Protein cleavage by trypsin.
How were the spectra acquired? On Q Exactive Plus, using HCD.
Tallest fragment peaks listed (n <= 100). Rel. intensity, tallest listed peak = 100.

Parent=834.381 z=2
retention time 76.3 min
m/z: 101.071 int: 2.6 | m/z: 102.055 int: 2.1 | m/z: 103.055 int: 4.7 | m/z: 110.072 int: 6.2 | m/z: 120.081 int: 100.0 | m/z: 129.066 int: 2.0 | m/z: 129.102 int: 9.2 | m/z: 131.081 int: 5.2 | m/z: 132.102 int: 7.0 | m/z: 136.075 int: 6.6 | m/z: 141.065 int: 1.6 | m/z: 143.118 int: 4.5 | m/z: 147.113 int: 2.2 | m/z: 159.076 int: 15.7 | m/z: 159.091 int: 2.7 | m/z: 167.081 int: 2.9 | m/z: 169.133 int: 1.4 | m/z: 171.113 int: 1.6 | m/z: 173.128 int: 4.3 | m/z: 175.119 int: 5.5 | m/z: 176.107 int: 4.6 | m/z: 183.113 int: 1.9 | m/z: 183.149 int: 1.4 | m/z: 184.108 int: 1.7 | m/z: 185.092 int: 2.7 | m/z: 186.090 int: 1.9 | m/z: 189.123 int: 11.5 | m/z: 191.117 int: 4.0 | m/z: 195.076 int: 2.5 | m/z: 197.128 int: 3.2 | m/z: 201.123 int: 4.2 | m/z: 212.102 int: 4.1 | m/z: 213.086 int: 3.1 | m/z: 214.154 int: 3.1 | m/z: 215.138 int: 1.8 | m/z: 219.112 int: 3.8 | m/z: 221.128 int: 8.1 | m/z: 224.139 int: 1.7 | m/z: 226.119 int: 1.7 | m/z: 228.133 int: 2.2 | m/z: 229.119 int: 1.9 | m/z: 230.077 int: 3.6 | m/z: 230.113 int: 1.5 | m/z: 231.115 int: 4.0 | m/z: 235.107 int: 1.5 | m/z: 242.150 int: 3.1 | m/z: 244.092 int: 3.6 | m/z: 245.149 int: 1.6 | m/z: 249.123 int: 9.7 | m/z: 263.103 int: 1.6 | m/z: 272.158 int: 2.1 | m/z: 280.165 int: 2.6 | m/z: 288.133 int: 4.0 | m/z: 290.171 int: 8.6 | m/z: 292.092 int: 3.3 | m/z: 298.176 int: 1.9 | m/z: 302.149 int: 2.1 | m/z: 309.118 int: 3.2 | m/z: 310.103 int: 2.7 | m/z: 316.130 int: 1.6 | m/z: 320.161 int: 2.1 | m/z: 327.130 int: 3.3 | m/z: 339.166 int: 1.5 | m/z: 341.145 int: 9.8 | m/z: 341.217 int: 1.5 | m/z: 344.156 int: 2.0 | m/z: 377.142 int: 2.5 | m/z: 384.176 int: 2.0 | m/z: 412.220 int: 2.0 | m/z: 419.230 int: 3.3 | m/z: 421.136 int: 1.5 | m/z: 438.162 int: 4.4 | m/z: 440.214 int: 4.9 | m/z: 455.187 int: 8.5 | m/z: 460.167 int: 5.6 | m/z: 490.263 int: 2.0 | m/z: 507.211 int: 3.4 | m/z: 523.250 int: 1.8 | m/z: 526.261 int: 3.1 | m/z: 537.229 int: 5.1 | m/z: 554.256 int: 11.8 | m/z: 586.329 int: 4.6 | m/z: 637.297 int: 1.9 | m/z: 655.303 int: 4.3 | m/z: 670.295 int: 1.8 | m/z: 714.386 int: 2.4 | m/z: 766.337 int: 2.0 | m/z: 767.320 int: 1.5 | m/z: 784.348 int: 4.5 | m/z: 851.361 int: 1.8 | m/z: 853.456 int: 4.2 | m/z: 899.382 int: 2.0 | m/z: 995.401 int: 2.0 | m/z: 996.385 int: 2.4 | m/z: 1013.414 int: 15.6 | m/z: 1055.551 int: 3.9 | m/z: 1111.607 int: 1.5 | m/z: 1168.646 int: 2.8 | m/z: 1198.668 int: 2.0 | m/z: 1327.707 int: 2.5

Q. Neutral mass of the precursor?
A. The value is 1666.747 Da, the product of (m/z − 1.00728) and 2.

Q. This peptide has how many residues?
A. It contains 15 residues.

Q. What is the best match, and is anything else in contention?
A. NPDQVTENDFAFTGL
Chance of being right: 0.99

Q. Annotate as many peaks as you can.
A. {"132.10": "y1", "189.12": "y2", "290.17": "y3", "212.10": "b2", "327.13": "b3", "455.19": "b4", "554.26": "b5", "655.30": "b6", "784.35": "b7", "1013.41": "b9", "171.11": "y2-H2O", "272.16": "y3-H2O", "419.23": "y4-H2O", "490.26": "y5-H2O", "195.08": "b2-NH3", "309.12": "b3-H2O", "310.10": "b3-NH3", "438.16": "b4-NH3", "537.23": "b5-NH3", "637.30": "b6-H2O", "766.34": "b7-H2O", "767.32": "b7-NH3", "995.40": "b9-H2O", "996.39": "b9-NH3", "184.11": "a2", "526.26": "a5", "131.08": "int(TG-CO)", "141.07": "int(TG-H2O)", "159.08": "int(TG)", "173.13": "int(VT-CO)", "183.11": "int(VT-H2O)", "185.09": "int(PD-CO)", "191.12": "int(FA-CO)", "201.12": "int(VT)", "213.09": "int(PD)", "219.11": "int(FA)", "221.13": "int(FT-CO)", "228.13": "int(QV)", "230.08": "int(ND)", "231.12": "int(FT-H2O)", "235.11": "int(DF-CO)", "244.09": "int(DQ)", "249.12": "int(FT)", "263.10": "int(DF)", "302.15": "int(AFT-H2O)", "320.16": "int(AFT)", "341.15": "int(PDQ)", "377.14": "int(NDF)", "440.21": "int(PDQV)", "460.17": "int(TEND)", "101.07": "immonium Q", "102.06": "immonium E", "120.08": "immonium F"}

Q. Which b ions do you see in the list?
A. b2, b3, b4, b5, b6, b7 and b9.

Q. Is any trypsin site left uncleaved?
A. None present.

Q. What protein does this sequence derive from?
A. Germin-like protein subfamily 3 member 3 (GER3, P94072), residues 43 to 57 (shared; other genes: 1).